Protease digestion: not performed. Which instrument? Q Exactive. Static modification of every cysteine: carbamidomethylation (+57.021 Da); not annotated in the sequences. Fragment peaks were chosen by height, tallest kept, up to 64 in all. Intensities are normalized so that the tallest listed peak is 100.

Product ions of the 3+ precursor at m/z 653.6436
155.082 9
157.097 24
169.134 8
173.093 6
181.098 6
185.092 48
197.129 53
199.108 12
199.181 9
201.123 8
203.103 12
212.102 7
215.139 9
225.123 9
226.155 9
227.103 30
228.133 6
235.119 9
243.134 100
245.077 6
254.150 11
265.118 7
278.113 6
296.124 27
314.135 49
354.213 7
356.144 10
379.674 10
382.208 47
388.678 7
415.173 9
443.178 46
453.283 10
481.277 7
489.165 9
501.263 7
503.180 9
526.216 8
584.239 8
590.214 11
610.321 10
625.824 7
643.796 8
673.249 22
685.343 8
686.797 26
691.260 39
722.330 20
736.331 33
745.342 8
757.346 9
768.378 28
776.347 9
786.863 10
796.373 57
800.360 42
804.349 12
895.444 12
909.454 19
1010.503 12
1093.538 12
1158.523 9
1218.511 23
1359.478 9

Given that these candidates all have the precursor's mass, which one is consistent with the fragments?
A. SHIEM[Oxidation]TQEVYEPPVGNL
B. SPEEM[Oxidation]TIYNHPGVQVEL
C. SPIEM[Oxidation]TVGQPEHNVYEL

SPEEM[Oxidation]TIYNHPGVQVEL, candidate B.

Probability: 99%
Fragment ions: 155.082 int. PG, 157.097 a2, 185.092 b2, 197.129 int. TI-H2O, 199.108 int. PE-CO, 215.139 int. TI, 227.103 int. PE, 228.133 int. VQ, 235.119 int. HP, 243.134 y2-H2O, 254.150 int. PGV, 278.113 int. YN, 296.124 b3-H2O, 314.135 b3, 356.144 int. PEE, 382.208 int. PGVQ, 415.173 int. YNH, 443.178 b4, 481.277 int. PGVQV, 503.180 int. PEEM[Oxidation], 526.216 b5-CH4SO, 590.214 b5, 610.321 int. PGVQVE, 673.249 b6-H2O, 686.797 b12^2, 691.260 b6, 736.331 b13^2, 776.347 a7, 800.360 b14^2, 804.349 b7, 1218.511 b10